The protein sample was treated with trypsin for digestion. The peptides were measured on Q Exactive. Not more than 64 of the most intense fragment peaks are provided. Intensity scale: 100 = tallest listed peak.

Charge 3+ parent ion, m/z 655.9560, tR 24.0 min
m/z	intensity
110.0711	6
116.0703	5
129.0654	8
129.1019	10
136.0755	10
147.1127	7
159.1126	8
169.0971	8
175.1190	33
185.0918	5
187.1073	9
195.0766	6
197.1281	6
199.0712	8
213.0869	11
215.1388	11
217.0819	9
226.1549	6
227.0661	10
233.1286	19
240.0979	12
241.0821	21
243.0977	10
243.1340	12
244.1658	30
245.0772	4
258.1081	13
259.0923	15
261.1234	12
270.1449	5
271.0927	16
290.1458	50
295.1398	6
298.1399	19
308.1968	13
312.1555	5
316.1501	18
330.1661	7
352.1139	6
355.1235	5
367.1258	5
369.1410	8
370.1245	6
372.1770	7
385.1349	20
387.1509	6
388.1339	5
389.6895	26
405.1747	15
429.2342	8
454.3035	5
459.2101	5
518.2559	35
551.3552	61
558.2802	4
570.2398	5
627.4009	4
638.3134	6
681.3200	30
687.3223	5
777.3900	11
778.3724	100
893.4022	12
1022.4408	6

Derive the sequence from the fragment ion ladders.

Precursor at m/z 655.9560 and 3+, hence neutral mass 1964.846 Da.

The y ions, taken from the C-terminus, build up from water plus a proton (19.018):
y1 175.1190: +156.1012 = R
y2 290.1458: +115.0268 = D
y3 405.1747: +115.0289 = maybe D
y4 518.2559: +113.0812 = L/I
y5 681.3200: +163.0641 = Y
y6 778.3724: +97.0524 = P
y7 893.4022: +115.0298 = D
y8 1022.4408: +129.0386 = E
From: last y ion; to: whole peptide (MH+); difference: 943.41 = an open gap

b ions in order from the N-terminus, measured from a proton (1.007):
b2 187.1073: +186.1000 = a gap that may be S + V (this step gives no order)
b3 316.1501: +129.0428 = E
b4 429.2342: +113.0841 = L/I
b5 558.2802: +129.0460 = E
b6 687.3223: +129.0421 = E

b 687.3223 plus y 1022.4408 differs from the neutral mass plus two protons by 257.10 = a gap that may be A + W, or C(+57.02) + P, or E + Q (this step gives no order)

That gives <186.1000>ELEE<257.10>EDPYL<115.0289>DR; these steps do not settle the rest. L stands for leucine or isoleucine, which have the same mass.

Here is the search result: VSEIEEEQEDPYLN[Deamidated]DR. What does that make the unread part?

186.1000 Da is VS, whose residues add up to 186.100.
257.10 Da is EQ, whose residues add up to 257.101.
115.0289 Da is N[Deamidated], whose residues add up to 115.027.
The whole peptide comes to 1964.849 Da, against 1964.846 measured.

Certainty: 99%
Identified fragments: 778.3724 (y6), 290.1458 (y2), 518.2559 (y4), 175.1190 (y1), 681.3200 (y5), 389.6895 (y6++), 241.0821 (int(EE-H2O)), 233.1286 (int(PY-CO)), 298.1399 (b3-H2O), 316.1501 (b3), 405.1747 (y3), 259.0923 (int(EE)), 258.1081 (int(EQ)), 261.1234 (int(PY)), 240.0979 (int(EQ-H2O)), 243.1340 (int(EI)), 893.4022 (y7), 213.0869 (int(DP)), 215.1388 (int(EI-CO)), 136.0755 (Imm-Y), 227.0661 (int(ED-H2O)), 217.0819 (int(SE)), 187.1073 (b2), 159.1126 (a2), 199.0712 (int(SE-H2O)), 429.2342 (b4), 369.1410 (int(EEQ-H2O)), 169.0971 (b2-H2O), 330.1661 (int(SEI)), 372.1770 (int(EIE)), 387.1509 (int(EEQ)), 370.1245 (int(EEE-H2O)), 1022.4408 (y8), 185.0918 (int(DP-CO)), 459.2101 (int(SEIE)), 687.3223 (b6), 312.1555 (int(SEI-H2O)), 388.1339 (int(EEE)), 245.0772 (int(ED)), 558.2802 (b5)